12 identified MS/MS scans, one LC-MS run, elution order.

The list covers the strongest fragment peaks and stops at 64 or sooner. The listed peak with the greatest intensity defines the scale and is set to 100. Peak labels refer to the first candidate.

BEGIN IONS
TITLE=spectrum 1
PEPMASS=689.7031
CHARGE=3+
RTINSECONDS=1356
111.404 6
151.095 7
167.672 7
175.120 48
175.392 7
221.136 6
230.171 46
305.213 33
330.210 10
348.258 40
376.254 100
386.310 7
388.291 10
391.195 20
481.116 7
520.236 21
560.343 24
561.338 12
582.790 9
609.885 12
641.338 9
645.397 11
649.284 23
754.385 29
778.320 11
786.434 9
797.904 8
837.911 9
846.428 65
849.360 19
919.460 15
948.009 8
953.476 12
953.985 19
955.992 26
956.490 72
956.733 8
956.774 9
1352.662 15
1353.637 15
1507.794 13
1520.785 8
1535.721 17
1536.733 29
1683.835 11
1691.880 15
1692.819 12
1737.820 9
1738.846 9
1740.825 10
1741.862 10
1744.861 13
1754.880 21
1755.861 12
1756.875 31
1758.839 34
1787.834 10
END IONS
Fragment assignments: 175.12 = y1 +R | 391.20 = y3 +SE | 520.24 = y4 +E | 649.28 = y5 +E | 778.32 = y6 +E | 849.36 = y7 +A | 641.34 = y8 2+ +K(+304.21) | 754.39 = y10 2+ +PE | 797.90 = y11 2+ +S | 846.43 = y12 2+ +P | 376.25 = b1 +(+304.21)-A | 560.34 = b3 +PS | 786.43 = b5 +PE | 645.40 = b7 2+ +K(+304.21)A | 837.91 = y12-NH3 2+ | 348.26 = a1
Peptide candidates:
1) (+304.21)-APSPEK(+304.21)AEEESER (confidence 99%)
Theoretical neutral mass: 2066.0777 Da; Backbone bonds with an ion: 10 of 12; Organism: Mus musculus

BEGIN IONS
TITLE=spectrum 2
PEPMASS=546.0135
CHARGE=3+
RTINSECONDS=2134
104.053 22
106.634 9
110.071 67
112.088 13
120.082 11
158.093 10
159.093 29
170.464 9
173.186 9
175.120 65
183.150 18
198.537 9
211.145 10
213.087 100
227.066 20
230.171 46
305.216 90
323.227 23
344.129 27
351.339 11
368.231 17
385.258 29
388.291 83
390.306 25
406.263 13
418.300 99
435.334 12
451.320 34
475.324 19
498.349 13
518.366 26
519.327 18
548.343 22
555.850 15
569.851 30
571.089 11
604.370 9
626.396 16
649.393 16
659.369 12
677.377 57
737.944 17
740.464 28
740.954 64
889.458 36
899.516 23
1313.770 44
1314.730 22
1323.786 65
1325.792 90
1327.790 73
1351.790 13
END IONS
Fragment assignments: 175.12 = y1 +R | 385.26 = y3 +PL | 498.35 = y4 +I | 899.52 = y7 +WNT | 519.33 = b3 2+ +(+304.21)-K(+304.21)WN | 569.85 = b4 2+ +T | 626.40 = b5 2+ +I | 158.09 = y1-NH3 | 368.23 = y3-NH3 | 112.09 = imm. R-NH3 | 159.09 = imm. W | 305.22 = intact tag
Peptide candidates:
1) (+304.21)-K(+304.21)WNTIPLR (confidence 99%)
Theoretical neutral mass: 1635.0117 Da; Backbone bonds with an ion: 5 of 7; Organism: Mus musculus

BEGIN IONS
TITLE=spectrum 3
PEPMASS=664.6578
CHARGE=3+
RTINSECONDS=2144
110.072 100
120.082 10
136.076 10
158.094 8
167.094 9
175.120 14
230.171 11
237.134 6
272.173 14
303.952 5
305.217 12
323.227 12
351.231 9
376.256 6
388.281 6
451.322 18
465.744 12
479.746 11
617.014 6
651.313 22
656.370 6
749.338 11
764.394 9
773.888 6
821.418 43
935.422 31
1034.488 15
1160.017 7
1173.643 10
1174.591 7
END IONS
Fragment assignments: 175.12 = y1 +R | 167.09 = y3 2+ +AS | 749.34 = y7 | 935.42 = y8 +W | 1034.49 = y9 +V | 376.26 = b1 +(+304.21)-A | 651.31 = b3 +C(+57.02)D | 764.39 = b4 +L | 821.42 = b5 +G | 479.75 = b6 2+ +H | 158.09 = y1-NH3 | 237.13 = int(HV) | 110.07 = imm. H | 305.22 = intact tag
Peptide candidates:
1) (+304.21)-AC(+57.02)DLGHVWAC(+57.02)ANASR (confidence 99%)
Theoretical neutral mass: 1990.9426 Da; Backbone bonds with an ion: 9 of 14; Organism: Mus musculus

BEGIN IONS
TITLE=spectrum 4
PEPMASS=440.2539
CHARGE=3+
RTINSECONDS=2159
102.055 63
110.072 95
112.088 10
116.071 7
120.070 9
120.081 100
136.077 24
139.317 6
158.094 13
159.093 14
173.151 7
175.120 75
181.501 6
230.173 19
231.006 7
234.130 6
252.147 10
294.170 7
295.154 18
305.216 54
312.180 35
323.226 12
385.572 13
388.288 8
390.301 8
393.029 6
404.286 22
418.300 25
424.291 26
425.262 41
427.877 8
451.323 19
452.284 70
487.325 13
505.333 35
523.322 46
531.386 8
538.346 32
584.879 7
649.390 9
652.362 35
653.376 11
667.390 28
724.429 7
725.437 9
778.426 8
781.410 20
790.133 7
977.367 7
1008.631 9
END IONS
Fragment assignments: 175.12 = y1 +R | 312.18 = y2 +H | 425.26 = y3 +I | 538.35 = y4 +L | 667.39 = y5 +E | 452.28 = b1 +(+304.21)-F | 523.32 = b2 +A | 652.36 = b3 +E | 781.41 = b4 +E | 158.09 = y1-NH3 | 294.17 = y2-H2O | 295.15 = y2-NH3 | 778.43 = y6-H2O | 424.29 = a1 | 102.06 = imm. E | 110.07 = imm. H | 112.09 = imm. R-NH3 | 120.08 = imm. F | 305.22 = intact tag
Peptide candidates:
1) (+304.21)-FAEELIHR (confidence 99%)
Theoretical neutral mass: 1317.7366 Da; Backbone bonds with an ion: 7 of 7; Organism: Mus musculus

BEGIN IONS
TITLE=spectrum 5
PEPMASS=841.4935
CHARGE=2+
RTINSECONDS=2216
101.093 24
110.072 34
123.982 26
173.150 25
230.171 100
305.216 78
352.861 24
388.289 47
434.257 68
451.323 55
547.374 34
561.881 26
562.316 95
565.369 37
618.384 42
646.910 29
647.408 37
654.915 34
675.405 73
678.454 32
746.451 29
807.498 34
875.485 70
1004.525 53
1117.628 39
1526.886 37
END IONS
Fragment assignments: 451.32 = y1 +K(+304.21) | 565.37 = y2 +N | 678.45 = y3 +L | 807.50 = y4 +E | 434.26 = b1 +(+304.21)-E | 562.32 = b2 +Q | 675.41 = b3 +L | 746.45 = b4 +A | 875.49 = b5 +E | 1004.53 = b6 +E | 1117.63 = b7 +L | 647.41 = a3 | 305.22 = intact tag
Peptide candidates:
1) (+304.21)-EQLAEELNK(+304.21) (confidence 90%)
Theoretical neutral mass: 1680.9543 Da; Backbone bonds with an ion: 8 of 8; Organism: Mus musculus

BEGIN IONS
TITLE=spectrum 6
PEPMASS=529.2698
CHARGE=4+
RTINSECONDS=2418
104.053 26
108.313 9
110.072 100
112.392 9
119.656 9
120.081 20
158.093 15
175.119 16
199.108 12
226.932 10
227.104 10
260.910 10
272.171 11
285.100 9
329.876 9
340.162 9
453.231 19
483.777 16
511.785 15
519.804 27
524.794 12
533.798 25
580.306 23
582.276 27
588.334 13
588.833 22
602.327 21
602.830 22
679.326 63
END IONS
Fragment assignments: 175.12 = y1 +R | 453.23 = y3 +MF | 582.28 = y4 +E | 679.33 = y5 +P | 340.16 = y5 2+ | 533.80 = b6 2+ | 602.33 = b7 2+ +H | 158.09 = y1-NH3 | 524.79 = b6-H2O 2+ | 199.11 = int(TP) | 227.10 = int(PE) | 104.05 = imm. M | 110.07 = imm. H | 120.08 = imm. F | 602.83 = b7 2+ M+1
Peptide candidates:
1) (+304.21)-FDRLETHMTPEMFR (confidence 90%)
Theoretical neutral mass: 2113.0410 Da; Backbone bonds with an ion: 6 of 13; Organism: Mus musculus

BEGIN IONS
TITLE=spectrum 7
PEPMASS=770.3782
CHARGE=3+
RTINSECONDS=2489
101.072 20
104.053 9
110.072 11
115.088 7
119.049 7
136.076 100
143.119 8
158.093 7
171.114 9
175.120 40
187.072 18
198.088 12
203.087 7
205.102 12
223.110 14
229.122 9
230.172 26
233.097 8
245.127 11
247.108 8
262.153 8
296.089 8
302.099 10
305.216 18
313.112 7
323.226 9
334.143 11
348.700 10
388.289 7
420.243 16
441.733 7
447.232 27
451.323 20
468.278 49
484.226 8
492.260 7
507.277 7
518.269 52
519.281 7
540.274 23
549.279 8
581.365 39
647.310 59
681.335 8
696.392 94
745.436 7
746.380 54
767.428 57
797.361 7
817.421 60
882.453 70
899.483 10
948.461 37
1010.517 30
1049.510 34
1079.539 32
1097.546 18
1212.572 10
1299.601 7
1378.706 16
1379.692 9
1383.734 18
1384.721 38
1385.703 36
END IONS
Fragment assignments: 175.12 = y1 +R | 262.15 = y2 +S | 447.23 = y4 +GQ | 518.27 = y5 +A | 647.31 = y6 +E | 746.38 = y7 +V | 817.42 = y8 +A | 948.46 = y9 +M | 1049.51 = y10 +T | 1212.57 = y11 +Y | 1299.60 = y12 +S | 468.28 = b1 +(+304.21)-Y | 581.37 = b2 +L | 696.39 = b3 +D | 767.43 = b4 +A | 882.45 = b5 +D | 1010.52 = b6 +Q | 1097.55 = b7 +S | 158.09 = y1-NH3 | 245.13 = y2-NH3 | 1079.54 = b7-H2O | 143.12 = int(AV-CO) | 171.11 = int(AV) | 187.07 = int(DA) | 203.09 = int(MA) | 205.10 = int(TM-CO) | 233.10 = int(TM) | 302.10 = int(DAD) | 101.07 = imm. Q | 104.05 = imm. M | 136.08 = imm. Y | 305.22 = intact tag
Peptide candidates:
1) (+304.21)-YLDADQSYTMAVEAGQSR (confidence 99%)
Theoretical neutral mass: 2308.0966 Da; Backbone bonds with an ion: 16 of 17; Organism: Mus musculus

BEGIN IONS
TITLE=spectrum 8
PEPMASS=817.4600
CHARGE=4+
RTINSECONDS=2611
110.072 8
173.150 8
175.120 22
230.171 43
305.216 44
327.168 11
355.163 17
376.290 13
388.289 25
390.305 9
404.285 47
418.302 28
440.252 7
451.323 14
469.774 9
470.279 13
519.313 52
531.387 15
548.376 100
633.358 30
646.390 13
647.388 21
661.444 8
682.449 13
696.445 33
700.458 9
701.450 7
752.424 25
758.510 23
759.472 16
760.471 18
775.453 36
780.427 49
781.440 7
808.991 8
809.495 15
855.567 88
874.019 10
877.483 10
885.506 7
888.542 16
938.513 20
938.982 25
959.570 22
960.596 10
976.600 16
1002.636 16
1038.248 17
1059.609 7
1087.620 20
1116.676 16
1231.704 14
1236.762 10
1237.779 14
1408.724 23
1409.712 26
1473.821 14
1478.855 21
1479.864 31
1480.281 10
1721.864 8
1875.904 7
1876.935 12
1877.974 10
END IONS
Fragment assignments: 175.12 = y1 +R | 809.50 = y4 +AMK(+304.21) | 469.77 = y5 2+ +E | 1408.72 = y9 | 1721.86 = y12 +AEL | 418.30 = b1 +(+304.21)-L | 531.39 = b2 +I | 775.45 = b4 +ED | 888.54 = b5 +L | 959.57 = b6 +A | 696.45 = b7 2+ +K(+304.21) | 808.99 = b10 2+ +PGA | 390.31 = a1 | 305.22 = intact tag
Peptide candidates:
1) (+304.21)-LIEDLAK(+304.21)PGAELPEEDEAMK(+304.21)R (confidence 99%)
Theoretical neutral mass: 3265.8050 Da; Backbone bonds with an ion: 12 of 20; Organism: Mus musculus

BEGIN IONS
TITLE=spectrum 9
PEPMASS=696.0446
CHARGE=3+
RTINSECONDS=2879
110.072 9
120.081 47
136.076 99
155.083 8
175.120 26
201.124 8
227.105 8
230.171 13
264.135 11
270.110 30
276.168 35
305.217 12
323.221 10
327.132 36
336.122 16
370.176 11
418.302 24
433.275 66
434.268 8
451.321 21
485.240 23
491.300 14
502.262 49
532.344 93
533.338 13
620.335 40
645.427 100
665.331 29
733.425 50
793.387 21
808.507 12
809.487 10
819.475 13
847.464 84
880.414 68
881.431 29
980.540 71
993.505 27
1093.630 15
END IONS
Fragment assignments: 175.12 = y1 +R | 276.17 = y2 +T | 502.26 = y4 +PE | 665.33 = y5 +Y | 793.39 = y6 +Q | 880.41 = y7 +S | 993.51 = y8 +L | 433.28 = b1 +(+304.21)-Q | 532.34 = b2 +V | 645.43 = b3 +L | 980.54 = b6 +YGD | 1093.63 = b7 +L | 485.24 = y4-NH3 | 201.12 = int(LS) | 227.11 = int(PE) | 336.12 = int(YGD) | 136.08 = imm. Y | 305.22 = intact tag
Peptide candidates:
1) (+304.21)-QVLYGDLLSQYPETR (confidence 99%)
Theoretical neutral mass: 2085.1067 Da; Backbone bonds with an ion: 11 of 14; Organism: Mus musculus

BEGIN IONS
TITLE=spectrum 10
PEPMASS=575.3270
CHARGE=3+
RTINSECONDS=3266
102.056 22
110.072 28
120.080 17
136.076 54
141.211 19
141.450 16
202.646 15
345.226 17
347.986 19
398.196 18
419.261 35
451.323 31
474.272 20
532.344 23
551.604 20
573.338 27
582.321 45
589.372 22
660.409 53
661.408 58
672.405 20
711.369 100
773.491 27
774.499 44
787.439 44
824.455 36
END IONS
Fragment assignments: 345.23 = y3 +AVR | 474.27 = y4 +E | 573.34 = y5 +V | 672.41 = y6 +V | 787.44 = y7 +D | 419.26 = b1 +(+304.21)-N | 582.32 = b2 +Y | 711.37 = b3 +E | 824.46 = b4 +L | 102.06 = imm. E | 136.08 = imm. Y
Peptide candidates:
1) (+304.21)-NYELLDVVEAVR (confidence 99%)
Theoretical neutral mass: 1722.9477 Da; Backbone bonds with an ion: 9 of 11

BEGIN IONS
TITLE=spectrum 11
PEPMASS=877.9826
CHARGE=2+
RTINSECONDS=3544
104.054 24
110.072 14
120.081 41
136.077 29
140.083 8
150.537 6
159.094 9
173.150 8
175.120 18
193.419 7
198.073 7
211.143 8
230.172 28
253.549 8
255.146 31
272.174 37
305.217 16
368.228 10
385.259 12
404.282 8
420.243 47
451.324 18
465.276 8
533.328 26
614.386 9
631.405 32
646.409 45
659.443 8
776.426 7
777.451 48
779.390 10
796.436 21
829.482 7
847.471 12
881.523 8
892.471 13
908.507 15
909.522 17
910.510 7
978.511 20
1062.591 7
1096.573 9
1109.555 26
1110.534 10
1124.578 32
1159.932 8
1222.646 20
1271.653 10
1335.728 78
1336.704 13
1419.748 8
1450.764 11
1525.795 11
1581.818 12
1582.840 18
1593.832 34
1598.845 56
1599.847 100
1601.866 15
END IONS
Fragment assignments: 175.12 = y1 +R | 272.17 = y2 +P | 385.26 = y3 +L | 631.41 = y5 +FV | 847.47 = y7 +SE | 978.51 = y8 +M | 1109.56 = y9 +M | 1222.65 = y10 +L | 1335.73 = y11 +L | 420.24 = b1 +(+304.21)-D | 533.33 = b2 +L | 646.41 = b3 +L | 777.45 = b4 +M | 908.51 = b5 +M | 1124.58 = b7 +SE | 1271.65 = b8 +F | 255.15 = y2-NH3 | 368.23 = y3-NH3 | 1096.57 = a7 | 104.05 = imm. M | 120.08 = imm. F | 305.22 = intact tag
Peptide candidates:
1) (+304.21)-DLLMMSEFVLPR (confidence 99%)
Theoretical neutral mass: 1753.9431 Da; Backbone bonds with an ion: 10 of 11; Organism: Mus musculus

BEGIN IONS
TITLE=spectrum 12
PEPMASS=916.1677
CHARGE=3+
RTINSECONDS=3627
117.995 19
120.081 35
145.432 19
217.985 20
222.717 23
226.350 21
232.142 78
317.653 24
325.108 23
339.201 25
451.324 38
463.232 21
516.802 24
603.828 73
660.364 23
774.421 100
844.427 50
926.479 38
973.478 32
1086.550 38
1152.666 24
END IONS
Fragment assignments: 232.14 = y2 +GR | 844.43 = y9 | 973.48 = y10 +E | 1086.55 = y11 +L | 339.20 = b3 2+ +(+304.21)-RTD | 603.83 = b8 2+ | 660.36 = b9 2+ +I | 774.42 = b11 2+ +LD | 120.08 = imm. F
Peptide candidates:
1) (+304.21)-RTDEPGVFILDLLEGGLAAQDGR (confidence 90%)
Theoretical neutral mass: 2745.4622 Da; Backbone bonds with an ion: 8 of 22; Organism: Mus musculus

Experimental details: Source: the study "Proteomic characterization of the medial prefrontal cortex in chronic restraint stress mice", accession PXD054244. The sample was obtained from Mus musculus. Sample details: material: medial prefrontal cortex. The digestion used trypsin. Mass spectrometer used: Orbitrap Fusion Lumos.